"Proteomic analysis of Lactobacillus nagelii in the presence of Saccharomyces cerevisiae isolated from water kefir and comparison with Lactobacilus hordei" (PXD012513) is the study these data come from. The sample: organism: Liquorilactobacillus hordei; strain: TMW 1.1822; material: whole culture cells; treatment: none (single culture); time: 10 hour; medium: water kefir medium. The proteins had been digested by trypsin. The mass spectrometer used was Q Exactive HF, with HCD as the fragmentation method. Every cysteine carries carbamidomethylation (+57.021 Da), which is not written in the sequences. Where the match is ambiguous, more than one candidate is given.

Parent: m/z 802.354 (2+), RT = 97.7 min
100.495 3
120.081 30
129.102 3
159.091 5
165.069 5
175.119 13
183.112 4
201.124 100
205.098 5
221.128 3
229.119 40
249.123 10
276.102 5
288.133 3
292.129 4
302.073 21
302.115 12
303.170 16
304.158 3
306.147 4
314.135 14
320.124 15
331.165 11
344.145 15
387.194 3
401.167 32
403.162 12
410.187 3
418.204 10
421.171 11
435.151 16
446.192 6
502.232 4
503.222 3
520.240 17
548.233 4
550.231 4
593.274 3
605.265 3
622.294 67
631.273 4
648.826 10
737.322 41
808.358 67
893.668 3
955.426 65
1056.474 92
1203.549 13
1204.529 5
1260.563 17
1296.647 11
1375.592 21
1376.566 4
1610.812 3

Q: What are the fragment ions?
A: y_1 (175.119) | y_2 (304.158) | y_3 (418.204) | y_5 (622.294) | y_6 (737.322) | y_7 (808.358) | y_8 (955.426) | y_9 (1056.474) | y_10 (1203.549) | y_11 (1260.563) | y_12 (1375.592) | b_2 (229.119) | b_3 (344.145) | b_4 (401.167) | b_5 (548.233) | y_5-NH3 (605.265) | y_10-H2O++ (593.274) | b_6-H2O (631.273) | a_2 (201.124) | a_5 (520.240) | internal GF (205.098) | internal FT-CO (221.128) | internal FT (249.123) | internal GFT-H2O (288.133) | internal GFT (306.147) | internal DGF (320.124) | internal DGFT (421.171) | F immonium (120.081)

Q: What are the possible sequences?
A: DIDGFTFADGFNER
Certainty: 99%
Could also be: none found

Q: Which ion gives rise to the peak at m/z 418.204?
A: The peak at m/z 418.204 is the ion y_3, which here means the last 3 residues (NER), charge 1+.

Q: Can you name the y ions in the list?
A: y1, y2, y3, y5, y6, y7, y8, y9, y10, y11 and y12.